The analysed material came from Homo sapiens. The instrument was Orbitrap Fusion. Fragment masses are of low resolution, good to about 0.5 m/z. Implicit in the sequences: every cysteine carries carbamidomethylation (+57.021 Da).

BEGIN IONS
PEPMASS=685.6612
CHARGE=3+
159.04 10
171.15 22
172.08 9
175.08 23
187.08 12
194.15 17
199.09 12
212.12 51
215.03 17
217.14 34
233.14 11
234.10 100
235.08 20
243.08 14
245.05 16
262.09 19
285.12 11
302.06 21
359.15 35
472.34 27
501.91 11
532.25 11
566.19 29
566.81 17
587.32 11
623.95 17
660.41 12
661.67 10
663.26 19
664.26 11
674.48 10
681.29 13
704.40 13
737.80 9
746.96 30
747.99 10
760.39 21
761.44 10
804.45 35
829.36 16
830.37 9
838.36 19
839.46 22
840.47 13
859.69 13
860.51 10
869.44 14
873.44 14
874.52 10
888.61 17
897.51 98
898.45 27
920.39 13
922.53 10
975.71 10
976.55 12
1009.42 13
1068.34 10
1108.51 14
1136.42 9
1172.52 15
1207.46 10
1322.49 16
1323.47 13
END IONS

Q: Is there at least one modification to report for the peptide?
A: Affirmative: a heavy SILAC label on R10, a heavy SILAC label on K12 and a heavy SILAC label on K17.

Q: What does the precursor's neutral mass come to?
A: In daltons, 2053.962, from (m/z − 1.00728) × 3.

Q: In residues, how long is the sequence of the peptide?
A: It contains 17 residues.

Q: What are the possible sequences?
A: NFGEDMDDER(+10.01)LK(+8.01)DLFGK(+8.01)
Confidence: 99%

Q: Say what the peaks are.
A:
m/z 194.15: y2-H2O
m/z 212.12: y2
m/z 234.10: a2
m/z 245.05: b2-NH3
m/z 262.09: b2
m/z 302.06: b3-NH3
m/z 359.15: y3
m/z 472.34: y4
m/z 501.91: y8²⁺
m/z 566.19: y9²⁺ or b14³⁺
m/z 587.32: y5
m/z 623.95: y10²⁺
m/z 681.29: y11²⁺
m/z 746.96: y12²⁺
m/z 804.45: y13²⁺
m/z 897.51: y15²⁺
m/z 922.53: b15²⁺